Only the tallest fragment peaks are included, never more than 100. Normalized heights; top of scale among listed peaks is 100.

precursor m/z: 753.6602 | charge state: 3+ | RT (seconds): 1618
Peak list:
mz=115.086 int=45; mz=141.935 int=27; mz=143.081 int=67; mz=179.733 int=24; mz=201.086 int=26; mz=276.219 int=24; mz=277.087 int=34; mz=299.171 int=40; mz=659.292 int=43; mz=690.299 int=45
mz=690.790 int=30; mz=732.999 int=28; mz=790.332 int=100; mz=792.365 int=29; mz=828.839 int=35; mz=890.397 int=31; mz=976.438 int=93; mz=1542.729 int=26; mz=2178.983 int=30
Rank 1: AAAEM[Oxidation]LNYGGTGMSVMEMSHR
Probability: 0.90
Chemical formula: C91H147N27O32S4 | Calculated monoisotopic mass: 2257.9588 Da | Mass error: -0.0 ppm | Intensity explained: 63% | Bonds covered: 6 of 20 | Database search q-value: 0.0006 | Source protein: Phosphoserine aminotransferase (serC, A0A4P9CB50) | Measured neutral mass: 2257.959 Da
Interpreted peaks: 659.292 = y5; 790.332 = y6; 976.438 = y8; 690.299 = y13^2; 828.839 = y15^2; 143.081 = b2; 115.086 = a2; 201.086 = int(AE); 277.087 = int(EM[Oxidation])

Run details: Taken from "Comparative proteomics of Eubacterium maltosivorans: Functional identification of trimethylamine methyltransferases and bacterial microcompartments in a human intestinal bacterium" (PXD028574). The material is from Eubacterium maltosivorans. Experimental condition: material: cells; medium: basal medium with 2.5 g/L peptone and 2.5 g/L yeast extract; treatment: carnitine; dose: 20 mM; time: late exponential phase. The digestion used trypsin. Tandem mass spectra were obtained on Orbitrap Exploris 480 by means of HCD fragmentation.